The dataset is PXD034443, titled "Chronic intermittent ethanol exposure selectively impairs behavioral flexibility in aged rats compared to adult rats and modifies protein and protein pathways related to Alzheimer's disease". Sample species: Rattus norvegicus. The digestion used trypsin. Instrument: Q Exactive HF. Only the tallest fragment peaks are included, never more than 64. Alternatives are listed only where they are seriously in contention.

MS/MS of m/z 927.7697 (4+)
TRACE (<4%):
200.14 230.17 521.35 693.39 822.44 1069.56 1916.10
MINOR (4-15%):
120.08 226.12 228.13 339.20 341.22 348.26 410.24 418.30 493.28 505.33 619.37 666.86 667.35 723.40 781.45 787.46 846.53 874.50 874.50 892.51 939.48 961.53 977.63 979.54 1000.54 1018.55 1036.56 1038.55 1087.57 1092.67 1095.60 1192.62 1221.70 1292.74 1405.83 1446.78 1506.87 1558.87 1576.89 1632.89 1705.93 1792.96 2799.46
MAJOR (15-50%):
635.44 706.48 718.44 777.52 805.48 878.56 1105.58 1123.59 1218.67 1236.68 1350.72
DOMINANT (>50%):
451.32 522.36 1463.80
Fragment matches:
m/z 451.32: y_1
m/z 522.36: y_2
m/z 635.44: y_3
m/z 706.48: y_4
m/z 777.52: y_5
m/z 878.56: y_6
m/z 977.63: y_7
m/z 1092.67: y_8
m/z 1221.70: y_9
m/z 1292.74: y_10
m/z 1405.83: y_11
m/z 1506.87: y_12
m/z 1916.10: y_16
m/z 418.30: b_1
m/z 505.33: b_2
m/z 619.37: b_3
m/z 718.44: b_4
m/z 805.48: b_5
m/z 892.51: b_6
m/z 979.54: b_7
m/z 1036.56: b_8
m/z 1123.59: b_9
m/z 1236.68: b_10
m/z 1350.72: b_11
m/z 1463.80: b_12
m/z 1576.89: b_13
m/z 1705.93: b_14
m/z 1792.96: b_15
m/z 787.46: b_5-18
m/z 874.50: b_6-18
m/z 961.53: b_7-18
m/z 1018.55: b_8-18
m/z 1105.58: b_9-18
m/z 1218.67: b_10-18
m/z 1446.78: b_12-17
m/z 1558.87: b_13-18
m/z 1095.60: a_9
m/z 200.14: internal IN-28
m/z 226.12: internal PQ
m/z 228.13: internal IN
m/z 339.20: internal PQL
m/z 341.22: internal INL
m/z 410.24: internal PQLA
Putative IDs:
1. (+304.21)-LSNVSSSGSINLLESPQLATLAEDVTAALAK(+304.21) [99%]
Chemical formula: C149[13C]14H277N37[15N]4O55 | Calculated monoisotopic mass: 3707.0490 Da | Precursor mass error: +0.2 ppm | Bonds covered: 27 of 30 | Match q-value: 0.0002 | Organism: Rattus norvegicus | Measured neutral mass: 3707.050 Da